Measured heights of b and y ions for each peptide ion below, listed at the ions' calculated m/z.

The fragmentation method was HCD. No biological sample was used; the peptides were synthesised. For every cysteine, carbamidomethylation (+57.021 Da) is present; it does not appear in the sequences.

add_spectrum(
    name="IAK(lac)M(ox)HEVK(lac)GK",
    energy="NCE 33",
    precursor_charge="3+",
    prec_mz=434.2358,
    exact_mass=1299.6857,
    peak_mz=[147.113,185.128,204.134,385.214,404.250,458.731,503.319,558.790,594.308,632.361,769.420,916.456],
    height=[44,33,90,39,93,24,51,47,85,60,100,33],
    ann=["y1","b2","y2","y6 2+","y3","y7 2+","y4","y8 2+","y9 2+","y5","y6","y7"]
)

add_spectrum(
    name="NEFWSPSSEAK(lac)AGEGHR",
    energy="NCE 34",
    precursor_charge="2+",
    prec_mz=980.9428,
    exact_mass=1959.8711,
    peak_mz=[175.119,244.093,312.178,369.199,391.161,498.242,555.263,557.268,577.241,626.300,649.310,664.273,692.826,826.417,897.454,923.921,1026.496,1113.528,1200.560,1297.613,1384.645,1570.724],
    height=[22,34,3,9,44,4,12,5,6,14,14,11,4,3,11,15,4,7,9,100,55,16],
    ann=["y1","b2","y2","y3","b3","y4","y5","y10 2+","b4","y6","y12 2+","b5","y13 2+","y7","y8","y16 2+","y9","y10","y11","y12","y13","y14"]
)

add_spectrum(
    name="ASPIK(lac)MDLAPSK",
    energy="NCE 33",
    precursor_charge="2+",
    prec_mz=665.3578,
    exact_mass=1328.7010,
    peak_mz=[147.113,159.076,234.145,256.129,331.198,369.213,402.235,481.255,500.263,515.319,537.797,569.329,586.323,629.839,630.346,700.370,761.386,928.481,961.502,1074.586,1171.639],
    height=[19,13,14,7,98,3,21,5,4,18,7,4,100,6,22,1,46,4,85,24,20],
    ann=["y1","b2","y2","b3","y3","b4","y4","y8 2+","b9 2+","y5","y9 2+","b5","y10 2+","y11 2+","y6","b6","y7","b8","y8","y9","y10"]
)

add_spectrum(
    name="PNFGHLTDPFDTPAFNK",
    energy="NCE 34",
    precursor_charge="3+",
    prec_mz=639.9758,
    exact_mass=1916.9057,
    peak_mz=[147.113,212.103,240.134,261.156,277.130,288.661,333.672,359.171,384.195,408.224,416.193,441.709,479.261,490.235,518.759,553.252,576.314,621.283,666.336,671.807,677.362,767.383,792.389,882.410,939.457,1036.510,1126.532,1151.537,1241.559,1252.584,1365.668],
    height=[24,36,6,41,15,12,7,8,7,31,7,40,15,9,10,46,100,7,16,4,33,7,83,55,25,36,5,7,4,6,4],
    ann=["y1","b2","y4 2+","y2","b5 2+","y5 2+","b6 2+","b3","b7 2+","y3","b4","b8 2+","y4","b9 2+","y9 2+","b5","y5","b11 2+","b6","b12 2+","y6","b7","y7","b8","y8","y9","b10","y10","b11","y11","y12"]
)

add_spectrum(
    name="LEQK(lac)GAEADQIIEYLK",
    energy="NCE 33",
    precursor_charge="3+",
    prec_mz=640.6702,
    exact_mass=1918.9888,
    peak_mz=[147.113,212.134,243.134,260.197,371.193,423.260,552.303,571.309,628.330,665.387,699.367,778.471,828.410,899.447,1014.474,1021.556,1092.594,1142.532],
    height=[30,10,54,27,19,38,41,28,14,100,24,34,18,14,11,39,12,9],
    ann=["y1","y3 2+","b2","y2","b3","y3","y4","b4","b5","y5","b6","y6","b7","b8","b9","y8","y9","b10"]
)

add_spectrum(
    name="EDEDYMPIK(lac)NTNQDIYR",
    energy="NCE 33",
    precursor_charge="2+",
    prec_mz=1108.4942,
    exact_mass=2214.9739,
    peak_mz=[175.119,245.077,338.182,451.266,489.146,566.293,652.210,694.352,717.373,808.395,909.442,1023.485,1223.601,1336.686,1433.738,1564.779],
    height=[11,9,5,11,10,4,6,5,7,6,10,28,29,7,100,14],
    ann=["y1","b2","y2","y3","b4","y4","b5","y5","y11 2+","y6","y7","y8","y9","y10","y11","y12"]
)